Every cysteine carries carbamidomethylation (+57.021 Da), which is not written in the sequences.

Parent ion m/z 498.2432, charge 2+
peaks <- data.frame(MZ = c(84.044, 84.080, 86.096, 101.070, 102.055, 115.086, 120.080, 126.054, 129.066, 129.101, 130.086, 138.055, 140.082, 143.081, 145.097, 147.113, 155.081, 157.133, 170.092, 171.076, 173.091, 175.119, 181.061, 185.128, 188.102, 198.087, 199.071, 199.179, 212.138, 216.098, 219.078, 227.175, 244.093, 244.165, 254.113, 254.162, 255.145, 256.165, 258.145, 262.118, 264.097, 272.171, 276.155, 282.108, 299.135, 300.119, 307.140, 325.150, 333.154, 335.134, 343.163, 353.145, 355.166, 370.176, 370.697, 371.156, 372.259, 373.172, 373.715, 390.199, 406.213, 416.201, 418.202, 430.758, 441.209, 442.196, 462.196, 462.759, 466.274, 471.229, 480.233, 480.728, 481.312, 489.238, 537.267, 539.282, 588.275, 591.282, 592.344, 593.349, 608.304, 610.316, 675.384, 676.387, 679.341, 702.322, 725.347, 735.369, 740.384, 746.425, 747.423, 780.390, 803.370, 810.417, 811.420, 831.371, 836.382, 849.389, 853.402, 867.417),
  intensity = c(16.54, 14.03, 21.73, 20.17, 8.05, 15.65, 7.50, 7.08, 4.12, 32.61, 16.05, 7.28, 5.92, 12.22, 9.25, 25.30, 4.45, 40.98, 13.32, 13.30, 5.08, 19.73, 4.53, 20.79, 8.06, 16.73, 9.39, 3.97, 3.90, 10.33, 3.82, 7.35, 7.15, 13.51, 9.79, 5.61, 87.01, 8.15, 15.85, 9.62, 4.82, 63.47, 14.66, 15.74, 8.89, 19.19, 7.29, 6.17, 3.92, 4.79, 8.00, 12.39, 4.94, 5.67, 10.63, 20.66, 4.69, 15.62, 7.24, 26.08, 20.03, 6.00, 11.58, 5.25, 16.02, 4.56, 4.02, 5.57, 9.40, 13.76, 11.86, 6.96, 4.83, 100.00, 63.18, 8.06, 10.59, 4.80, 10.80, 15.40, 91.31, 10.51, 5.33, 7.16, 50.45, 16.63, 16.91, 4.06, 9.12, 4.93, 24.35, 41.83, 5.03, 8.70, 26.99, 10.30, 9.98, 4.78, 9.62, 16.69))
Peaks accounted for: 147.11 -> y1 +K, 276.16 -> y2 +E, 390.20 -> y3 +N, 537.27 -> y4 +F, 608.30 -> y5 +A, 679.34 -> y6 +A, 780.39 -> y7 +T, 867.42 -> y8 +S, 216.10 -> b2 +QS, 129.10 -> y1-H2O, 130.09 -> y1-NH3, 258.15 -> y2-H2O, 373.17 -> y3-NH3, 591.28 -> y5-NH3, 198.09 -> b2-H2O, 199.07 -> b2-NH3, 299.14 -> b3-H2O, 300.12 -> b3-NH3, 370.18 -> b4-H2O, 371.16 -> b4-NH3, 441.21 -> b5-H2O, 442.20 -> b5-NH3, 588.28 -> b6-H2O, 702.32 -> b7-H2O, 831.37 -> b8-H2O, 101.07 -> a1, 188.10 -> a2, 489.24 -> prec-H2O^2, 115.09 -> int. AA-CO, 143.08 -> int. AA, 145.10 -> int. TA-CO, 155.08 -> int. TA-H2O, 173.09 -> int. TA, 244.09 -> int. NE, 262.12 -> int. FN, 333.15 -> int. AFN, 462.20 -> int. AFNE, 84.04 -> immonium E-H2O, 84.08 -> immonium K-NH3, 102.06 -> immonium E, 120.08 -> immonium F
Top hit: QSTAAFNEK, near certain, 99%
Chemical formula: C42H66N12O16 | Error: -0.1 ppm | Share of listed intensity explained: 53% | Backbone bonds with an ion: 8 of 8 | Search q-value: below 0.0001 | From protein: Eukaryotic translation initiation factor 3 subunit 7, putative (TGME49_317720, A0A125YUR1) | Residues: 126-134 | Protein's organism: Toxoplasma gondii | Measured neutral mass: 994.472 Da | Order not shown by the fragments: none

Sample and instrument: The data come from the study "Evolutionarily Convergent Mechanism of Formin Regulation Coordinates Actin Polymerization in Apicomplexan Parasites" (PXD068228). Sample origin: Toxoplasma gondii ME49. Sample conditions: strain: ME49; extract: in-gel tryptic digest. The proteins underwent trypsin digestion. Acquisition was done on Orbitrap Eclipse.